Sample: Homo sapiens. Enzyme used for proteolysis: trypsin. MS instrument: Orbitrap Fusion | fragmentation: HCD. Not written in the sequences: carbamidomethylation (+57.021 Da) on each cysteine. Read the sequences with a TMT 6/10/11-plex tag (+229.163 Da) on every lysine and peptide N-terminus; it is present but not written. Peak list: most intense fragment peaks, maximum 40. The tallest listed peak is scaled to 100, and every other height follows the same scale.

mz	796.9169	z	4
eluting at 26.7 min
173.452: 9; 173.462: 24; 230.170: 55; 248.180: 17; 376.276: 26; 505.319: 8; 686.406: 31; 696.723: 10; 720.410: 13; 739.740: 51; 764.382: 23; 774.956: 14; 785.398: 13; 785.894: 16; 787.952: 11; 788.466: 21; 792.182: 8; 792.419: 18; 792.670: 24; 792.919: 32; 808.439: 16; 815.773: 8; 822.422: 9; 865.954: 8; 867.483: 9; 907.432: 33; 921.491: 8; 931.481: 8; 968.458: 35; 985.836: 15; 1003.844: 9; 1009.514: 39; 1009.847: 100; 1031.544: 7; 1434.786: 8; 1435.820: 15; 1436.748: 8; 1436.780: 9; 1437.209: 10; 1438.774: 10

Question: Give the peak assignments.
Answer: 230.17 = tag ion, 376.28 = y1, 505.32 = y2, 686.41 = y7^2+, 696.72 = y11^3+, 720.41 = y4, 739.74 = y12^3+, 785.40 = b9^2+, 785.89 = b9^2+ isotope, 792.42 = prec-18^4+, 792.67 = prec-17^4+, 792.92 = prec-17^4+ isotope, 808.44 = y9^2+, 815.77 = y14^3+, 822.42 = b14^3+, 865.95 = y10^2+, 867.48 = y5, 907.43 = b11^2+, 931.48 = y17^3+, 968.46 = b6, 1436.75 = b8-18

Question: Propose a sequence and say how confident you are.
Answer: YSMELDEKDEDKFFSQEK
Reliability: confident
Next best: -

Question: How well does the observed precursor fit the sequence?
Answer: Calculated m/z 796.9187 implies an error of -2.3 ppm.